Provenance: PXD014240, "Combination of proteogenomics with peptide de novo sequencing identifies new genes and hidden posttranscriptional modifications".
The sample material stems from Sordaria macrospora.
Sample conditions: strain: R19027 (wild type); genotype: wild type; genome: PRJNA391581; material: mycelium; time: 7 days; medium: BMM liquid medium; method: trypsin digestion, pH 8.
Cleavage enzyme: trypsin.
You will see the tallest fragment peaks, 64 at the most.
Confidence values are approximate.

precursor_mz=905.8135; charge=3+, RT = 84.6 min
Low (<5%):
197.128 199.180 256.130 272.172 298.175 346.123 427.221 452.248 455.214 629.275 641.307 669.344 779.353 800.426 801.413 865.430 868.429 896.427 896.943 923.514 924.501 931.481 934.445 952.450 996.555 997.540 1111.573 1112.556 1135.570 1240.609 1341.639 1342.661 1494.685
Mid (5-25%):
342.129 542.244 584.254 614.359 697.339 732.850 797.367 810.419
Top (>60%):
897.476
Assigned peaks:
197.128 → int(PV)
199.180 → a2
256.130 → int(PAS)
272.172 → y2
298.175 → int(PVT)
342.129 → int(PED)
346.123 → int(TED)
427.221 → int(PVTE)
452.248 → int(PASPV)
455.214 → int(IPED)
542.244 → int(PVTED)
584.254 → int(PEDIE)
614.359 → y5
697.339 → int(PEDIEL)
800.426 → y7
810.419 → b7
896.943 → y17++
897.476 → y8
923.514 → b8
996.555 → y9
1111.573 → y10
1240.609 → y11
1341.639 → y12
Call: IIPEDIELPASPVTEDVPGETQLPR
Probability correct: 0.90
PTMs: none
Chemical formula: C120H195N29O42
Precursor mass error: +6.3 ppm
Share of listed intensity explained: 80%
Bonds covered: 10 of 24
Source protein: WW domain-containing protein (SMACR_12886, A0A8S8ZYV8)
Residues: 2135-2159